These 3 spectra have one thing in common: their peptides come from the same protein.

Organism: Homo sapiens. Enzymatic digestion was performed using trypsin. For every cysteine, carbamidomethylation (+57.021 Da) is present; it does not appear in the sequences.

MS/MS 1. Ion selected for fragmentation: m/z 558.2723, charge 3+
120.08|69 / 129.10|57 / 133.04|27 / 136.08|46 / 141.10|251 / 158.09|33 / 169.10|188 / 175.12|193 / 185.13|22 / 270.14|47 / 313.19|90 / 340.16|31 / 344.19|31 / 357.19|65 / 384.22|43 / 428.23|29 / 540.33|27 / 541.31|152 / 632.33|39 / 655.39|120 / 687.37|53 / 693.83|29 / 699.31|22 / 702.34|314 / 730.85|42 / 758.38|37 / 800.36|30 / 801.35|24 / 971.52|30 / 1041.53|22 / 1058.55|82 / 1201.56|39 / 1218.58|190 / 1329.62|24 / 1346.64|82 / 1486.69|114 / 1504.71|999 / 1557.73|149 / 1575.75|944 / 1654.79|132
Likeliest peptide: PATGQCSCRPGVGGLR - 99%
Peak annotations: Imm-C(cam) 133.04; a2 141.10; y1-NH3 158.09; b2 169.10; y1 175.12; b3 270.14; y6-NH3 541.31; y7 655.39; y13-NH3++ 693.83; y13++ 702.34; y9 971.52; y10-NH3 1041.53; y10 1058.55; y11-NH3 1201.56; y11 1218.58; y12-NH3 1329.62; y12 1346.64; y14-H2O 1486.69; y14 1504.71; y15-H2O 1557.73; y15 1575.75

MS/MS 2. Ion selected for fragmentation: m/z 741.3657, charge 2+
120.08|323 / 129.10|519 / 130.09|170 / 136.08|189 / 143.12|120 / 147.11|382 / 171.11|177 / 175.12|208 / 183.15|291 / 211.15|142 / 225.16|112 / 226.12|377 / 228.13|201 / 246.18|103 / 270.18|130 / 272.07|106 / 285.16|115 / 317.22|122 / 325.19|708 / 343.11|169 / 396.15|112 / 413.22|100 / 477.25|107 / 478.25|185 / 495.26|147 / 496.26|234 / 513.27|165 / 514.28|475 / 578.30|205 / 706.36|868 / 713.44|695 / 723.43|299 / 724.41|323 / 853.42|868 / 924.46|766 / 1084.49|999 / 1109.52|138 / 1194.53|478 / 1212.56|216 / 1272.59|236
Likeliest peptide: LGVQCAFGATCAVK - 99%
Peak annotations: Imm-F 120.08; y1-H2O 129.10; y1-NH3 130.09; a2 143.12; y1 147.11; b2 171.11; internal-VQ 228.13; y2 246.18; b3 270.18; internal-GVQ 285.16; y3 317.22; y4 477.25; y5 578.30; y7 706.36; y8 853.42; y9 924.46; y10 1084.49; y11-H2O 1194.53; y11 1212.56

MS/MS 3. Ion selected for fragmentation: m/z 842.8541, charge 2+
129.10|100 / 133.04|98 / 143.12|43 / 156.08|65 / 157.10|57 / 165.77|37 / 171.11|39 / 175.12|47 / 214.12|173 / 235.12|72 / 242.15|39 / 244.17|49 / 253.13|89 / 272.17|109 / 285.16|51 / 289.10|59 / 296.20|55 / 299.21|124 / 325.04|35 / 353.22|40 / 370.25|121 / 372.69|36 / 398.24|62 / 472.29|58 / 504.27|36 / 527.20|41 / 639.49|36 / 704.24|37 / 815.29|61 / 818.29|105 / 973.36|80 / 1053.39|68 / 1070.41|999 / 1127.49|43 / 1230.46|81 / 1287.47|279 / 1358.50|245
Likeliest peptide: GVGLAGCPSACQCNPH - 99%
Peak annotations: a2 129.10; Imm-C(cam) 133.04; internal-GL-CO 143.12; y1 156.08; b2 157.10; internal-GL 171.11; b3 214.12; y2-H2O 235.12; internal-GLA 242.15; y2 253.13; internal-CQ 289.10; a5 370.25; b5 398.24; y4 527.20; y6 815.29; y8 973.36; y9-NH3 1053.39; y9 1070.41; y10 1230.46; y11 1287.47; y12 1358.50

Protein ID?
Agrin (AGRN, O00468).